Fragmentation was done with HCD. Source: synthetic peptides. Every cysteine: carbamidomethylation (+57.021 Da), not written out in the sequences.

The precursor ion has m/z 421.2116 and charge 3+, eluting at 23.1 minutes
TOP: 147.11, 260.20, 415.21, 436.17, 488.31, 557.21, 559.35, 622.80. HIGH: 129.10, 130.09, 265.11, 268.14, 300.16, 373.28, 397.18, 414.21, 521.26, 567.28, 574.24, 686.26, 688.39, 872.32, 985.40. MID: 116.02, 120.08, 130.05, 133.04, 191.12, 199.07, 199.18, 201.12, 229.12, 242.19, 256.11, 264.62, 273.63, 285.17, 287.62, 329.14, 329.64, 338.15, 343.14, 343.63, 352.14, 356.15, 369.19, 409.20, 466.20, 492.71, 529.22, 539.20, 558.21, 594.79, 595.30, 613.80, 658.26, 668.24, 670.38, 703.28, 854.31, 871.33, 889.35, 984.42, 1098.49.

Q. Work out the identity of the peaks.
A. 147.11 is y1 +K; 260.20 is y2 +L; 373.28 is y3 +L; 488.31 is y4 +D; 559.35 is y5 +A; 688.39 is y6 +E; 567.28 is y9^2 +REC; 285.17 is b2 +QR; 414.21 is b3 +E; 574.24 is b4 +C; 287.62 is b4^2; 703.28 is b5 +E; 352.14 is b5^2; 889.35 is b7 +AD; 129.10 is y1-H2O; 130.09 is y1-NH3; 242.19 is y2-H2O; 670.38 is y6-H2O; 268.14 is b2-NH3; 397.18 is b3-NH3; 557.21 is b4-NH3; 686.26 is b5-NH3; 343.14 is b5-H2O^2; 343.63 is b5-NH3^2; 871.33 is b7-H2O; 872.32 is b7-NH3; 436.17 is b7-H2O^2; 984.42 is b8-H2O; 985.40 is b8-NH3; 492.71 is b8-H2O^2; 1098.49 is b9-NH3; 415.21 is precursor-H2O^3; 201.12 is DL-CO internal; 229.12 is DL internal; 300.16 is ADL internal; 133.04 is imm(C(cam))

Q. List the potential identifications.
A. QRECEADLLK
Reliability: 99%

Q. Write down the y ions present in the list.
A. y1, y2, y3, y4, y5, y6 and y9.

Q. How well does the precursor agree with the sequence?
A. Calc. m/z 421.2117, error -0.2 ppm.